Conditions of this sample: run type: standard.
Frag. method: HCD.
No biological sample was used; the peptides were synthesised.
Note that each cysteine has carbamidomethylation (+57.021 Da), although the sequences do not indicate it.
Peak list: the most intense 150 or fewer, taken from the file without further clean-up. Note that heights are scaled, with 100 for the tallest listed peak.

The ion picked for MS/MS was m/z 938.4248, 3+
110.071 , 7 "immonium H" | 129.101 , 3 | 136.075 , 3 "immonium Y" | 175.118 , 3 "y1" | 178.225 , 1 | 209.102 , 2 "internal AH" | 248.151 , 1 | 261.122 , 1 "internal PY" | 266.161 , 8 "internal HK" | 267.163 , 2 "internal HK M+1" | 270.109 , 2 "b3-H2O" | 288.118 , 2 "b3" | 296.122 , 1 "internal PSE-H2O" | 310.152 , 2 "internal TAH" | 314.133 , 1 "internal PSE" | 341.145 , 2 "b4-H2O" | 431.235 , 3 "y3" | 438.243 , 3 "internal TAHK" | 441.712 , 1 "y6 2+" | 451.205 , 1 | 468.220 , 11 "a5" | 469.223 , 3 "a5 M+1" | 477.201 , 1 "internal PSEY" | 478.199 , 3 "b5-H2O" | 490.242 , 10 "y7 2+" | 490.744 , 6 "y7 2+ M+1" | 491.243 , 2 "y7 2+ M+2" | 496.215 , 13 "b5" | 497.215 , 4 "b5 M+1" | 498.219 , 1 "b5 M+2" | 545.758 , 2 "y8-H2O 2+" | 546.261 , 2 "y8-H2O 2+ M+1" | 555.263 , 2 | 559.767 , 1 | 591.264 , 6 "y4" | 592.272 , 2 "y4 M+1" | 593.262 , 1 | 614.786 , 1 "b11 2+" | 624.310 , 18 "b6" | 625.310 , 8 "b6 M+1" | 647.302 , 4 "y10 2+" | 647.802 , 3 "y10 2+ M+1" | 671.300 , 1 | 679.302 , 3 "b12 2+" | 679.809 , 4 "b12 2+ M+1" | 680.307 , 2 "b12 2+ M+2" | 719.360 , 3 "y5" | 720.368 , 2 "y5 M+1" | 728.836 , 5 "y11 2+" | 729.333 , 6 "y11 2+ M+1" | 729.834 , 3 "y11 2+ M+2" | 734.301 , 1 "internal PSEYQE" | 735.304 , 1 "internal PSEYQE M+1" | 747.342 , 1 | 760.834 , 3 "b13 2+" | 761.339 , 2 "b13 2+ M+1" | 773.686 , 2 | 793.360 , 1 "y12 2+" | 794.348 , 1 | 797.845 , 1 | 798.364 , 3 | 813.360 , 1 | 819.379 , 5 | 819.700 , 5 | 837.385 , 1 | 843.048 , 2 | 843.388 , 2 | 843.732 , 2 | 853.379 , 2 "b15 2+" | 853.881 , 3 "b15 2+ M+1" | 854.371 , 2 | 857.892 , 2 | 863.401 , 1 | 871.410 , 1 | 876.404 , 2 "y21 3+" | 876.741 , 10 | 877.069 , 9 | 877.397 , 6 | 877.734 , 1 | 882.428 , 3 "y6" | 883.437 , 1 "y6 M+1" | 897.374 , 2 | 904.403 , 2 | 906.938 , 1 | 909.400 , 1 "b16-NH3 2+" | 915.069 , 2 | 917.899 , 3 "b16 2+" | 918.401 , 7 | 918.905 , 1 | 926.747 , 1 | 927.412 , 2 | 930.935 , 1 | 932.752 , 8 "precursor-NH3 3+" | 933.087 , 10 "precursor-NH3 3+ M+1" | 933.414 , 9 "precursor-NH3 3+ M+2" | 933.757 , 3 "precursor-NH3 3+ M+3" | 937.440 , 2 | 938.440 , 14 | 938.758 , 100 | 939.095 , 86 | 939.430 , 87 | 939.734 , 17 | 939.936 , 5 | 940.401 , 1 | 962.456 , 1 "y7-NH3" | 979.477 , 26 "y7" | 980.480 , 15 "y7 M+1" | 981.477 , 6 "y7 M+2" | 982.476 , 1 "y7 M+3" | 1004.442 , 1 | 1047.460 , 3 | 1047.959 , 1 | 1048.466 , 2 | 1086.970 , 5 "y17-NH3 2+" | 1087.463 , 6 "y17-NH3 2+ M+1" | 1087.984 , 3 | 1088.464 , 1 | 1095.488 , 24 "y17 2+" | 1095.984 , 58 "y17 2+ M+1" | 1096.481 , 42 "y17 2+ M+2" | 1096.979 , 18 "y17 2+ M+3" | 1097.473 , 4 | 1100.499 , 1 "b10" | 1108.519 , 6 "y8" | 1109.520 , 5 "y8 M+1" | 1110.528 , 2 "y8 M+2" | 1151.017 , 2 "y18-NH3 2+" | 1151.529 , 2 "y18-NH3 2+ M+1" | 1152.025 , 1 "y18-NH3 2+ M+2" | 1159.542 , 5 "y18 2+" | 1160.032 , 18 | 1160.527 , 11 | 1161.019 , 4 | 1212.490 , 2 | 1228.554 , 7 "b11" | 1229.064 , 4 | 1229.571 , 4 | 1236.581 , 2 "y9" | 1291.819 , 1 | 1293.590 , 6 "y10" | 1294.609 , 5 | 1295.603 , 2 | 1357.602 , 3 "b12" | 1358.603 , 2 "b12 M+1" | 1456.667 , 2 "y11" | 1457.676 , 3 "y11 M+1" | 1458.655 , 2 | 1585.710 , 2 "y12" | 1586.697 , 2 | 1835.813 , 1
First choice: ADTAHKPSEYQEYGQEPYKCQQR (prob. 0.99)
PTMs: only the fixed ones | Elemental formula: C120H177N35O42S | Calculated mass: 2812.2511 Da | Precursor neutral mass: 2812.253 Da | Stretches of unproven order: A1-D2, A4-H5, P7-Y10